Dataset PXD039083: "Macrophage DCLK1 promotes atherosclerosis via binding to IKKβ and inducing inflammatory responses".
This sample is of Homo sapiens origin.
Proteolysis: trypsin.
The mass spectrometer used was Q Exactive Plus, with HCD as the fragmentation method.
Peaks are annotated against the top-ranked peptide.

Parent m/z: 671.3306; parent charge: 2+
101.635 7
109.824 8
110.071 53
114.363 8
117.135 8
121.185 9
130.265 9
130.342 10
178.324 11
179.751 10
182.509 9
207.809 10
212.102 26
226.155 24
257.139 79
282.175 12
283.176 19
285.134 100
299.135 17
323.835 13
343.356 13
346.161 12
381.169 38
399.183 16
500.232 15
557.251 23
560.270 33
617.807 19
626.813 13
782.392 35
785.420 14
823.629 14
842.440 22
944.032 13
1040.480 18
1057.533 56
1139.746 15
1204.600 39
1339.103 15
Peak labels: {"110.071": "imm(H)", "226.155": "int. PK", "257.139": "a_2", "283.176": "int. GPK", "285.134": "b_2", "299.135": "int. PNS", "381.169": "b_3-H2O", "399.183": "b_3", "500.232": "b_4", "557.251": "b_5", "560.270": "y_6", "617.807": "b_12-H2O²⁺", "626.813": "b_12²⁺", "782.392": "b_7", "785.420": "y_8", "842.440": "y_9", "1057.533": "y_11", "1204.600": "y_12"}
Top hit: HFNTGPKPNSTAA (high, 99%)
Molecular formula: C58H88N18O19
Monoisotopic mass: 1340.6473 Da
Precursor mass error: -0.5 ppm
Matched intensity: 71%
Cleavages seen: 7 of 12
Protein match: Serine/threonine-protein kinase DCLK1 (DCLK1, O15075)
Location: 668-680
Species: Homo sapiens
Measured neutral mass: 1340.647 Da
Stretches of unproven order: P6-K7, P8-A12